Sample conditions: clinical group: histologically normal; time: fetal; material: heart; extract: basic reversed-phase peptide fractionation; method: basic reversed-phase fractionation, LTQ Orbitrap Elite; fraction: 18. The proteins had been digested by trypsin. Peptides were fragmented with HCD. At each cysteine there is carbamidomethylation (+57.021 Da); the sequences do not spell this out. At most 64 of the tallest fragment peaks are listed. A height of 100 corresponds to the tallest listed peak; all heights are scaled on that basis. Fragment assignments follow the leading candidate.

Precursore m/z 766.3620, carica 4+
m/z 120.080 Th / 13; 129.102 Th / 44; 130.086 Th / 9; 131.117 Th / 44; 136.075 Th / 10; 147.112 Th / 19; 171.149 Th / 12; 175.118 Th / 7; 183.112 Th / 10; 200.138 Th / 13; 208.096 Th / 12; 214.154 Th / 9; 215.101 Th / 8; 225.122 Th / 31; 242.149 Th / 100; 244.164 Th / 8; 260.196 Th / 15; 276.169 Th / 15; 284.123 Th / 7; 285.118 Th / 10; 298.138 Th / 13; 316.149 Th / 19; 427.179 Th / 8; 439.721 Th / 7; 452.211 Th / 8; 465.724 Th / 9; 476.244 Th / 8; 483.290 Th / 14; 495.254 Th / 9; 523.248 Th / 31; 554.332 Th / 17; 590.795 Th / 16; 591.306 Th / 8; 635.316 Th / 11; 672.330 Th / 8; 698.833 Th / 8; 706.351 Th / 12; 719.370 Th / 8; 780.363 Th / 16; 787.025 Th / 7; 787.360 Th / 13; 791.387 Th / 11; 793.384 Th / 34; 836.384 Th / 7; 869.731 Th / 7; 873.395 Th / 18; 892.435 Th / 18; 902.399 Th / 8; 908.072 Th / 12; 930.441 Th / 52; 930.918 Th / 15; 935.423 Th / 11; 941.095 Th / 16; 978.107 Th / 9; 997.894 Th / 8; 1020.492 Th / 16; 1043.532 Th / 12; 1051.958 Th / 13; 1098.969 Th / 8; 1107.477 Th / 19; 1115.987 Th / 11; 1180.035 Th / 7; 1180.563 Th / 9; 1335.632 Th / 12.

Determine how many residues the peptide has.
Peptide length = 26 residues.

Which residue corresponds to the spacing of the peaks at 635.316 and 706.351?
Observed difference: 71.035. Matching residue: alanine (A). Residue mass: 71.037.

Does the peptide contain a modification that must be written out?
No modification to report.

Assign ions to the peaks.
* 147.112 = y1
* 260.196 = y2
* 635.316 = y5
* 706.351 = y6
* 793.384 = y7
* 930.441 = y8
* 465.724 = y8++
* 1043.532 = y9
* 590.795 = y10++
* 698.833 = y12++
* 780.363 = y13++
* 873.395 = y15++
* 1051.958 = y18++
* 1115.987 = y19++
* 1180.035 = y20++
* 787.025 = y20+++
* 869.731 = y22+++
* 908.072 = y23+++
* 941.095 = y24+++
* 242.149 = b2
* 129.102 = y1-H2O
* 130.086 = y1-NH3
* 1107.477 = y19-NH3++
* 225.122 = b2-NH3
* 214.154 = a2
* 215.101 = internal-VD
* 276.169 = internal-FK
* 298.138 = internal-VDT-H2O
* 316.149 = internal-VDT
* 120.080 = imm F
* 136.075 = imm Y
* 787.360 = y20+++ iso1

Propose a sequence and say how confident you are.
IQVDTFKQNENGEYTDHLHSASCQIK
Est. probability: 99%

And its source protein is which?
Upstream-binding protein 1 (UBP1, Q9NZI7), residues 208 to 233.

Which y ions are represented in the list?
y1, y2, y5, y6, y7, y8, y9, y10, y12, y13, y15, y18, y19, y20, y22, y23 and y24.